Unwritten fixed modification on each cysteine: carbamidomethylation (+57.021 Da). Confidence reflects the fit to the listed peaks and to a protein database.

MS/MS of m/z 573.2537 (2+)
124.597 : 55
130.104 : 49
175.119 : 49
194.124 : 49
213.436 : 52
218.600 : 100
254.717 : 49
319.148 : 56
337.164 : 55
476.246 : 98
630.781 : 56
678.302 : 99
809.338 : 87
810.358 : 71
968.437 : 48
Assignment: AQHMSDETAR
Confidence: highly likely, 90%
Close rivals: none
Modifications: none; Elemental formula: C44H72N16O18S; Bonds covered: 4 of 9; Organism: Proteus mirabilis; Observed mass: 1144.493 Da
Peak labels: y1 = 175.119; y4 = 476.246; y6 = 678.302; y7 = 809.338; b3 = 337.164; b3-H2O = 319.148

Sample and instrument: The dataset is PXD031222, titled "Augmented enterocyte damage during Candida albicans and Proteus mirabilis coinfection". Organisms in this study: Candida albicans and Proteus mirabilis HI4320. The sample: strain: HI4320; medium: KBM cell culture medium; treatment: none (unconditioned medium); time: 5 h. The digestion used trypsin. Data acquired on Q Exactive HF.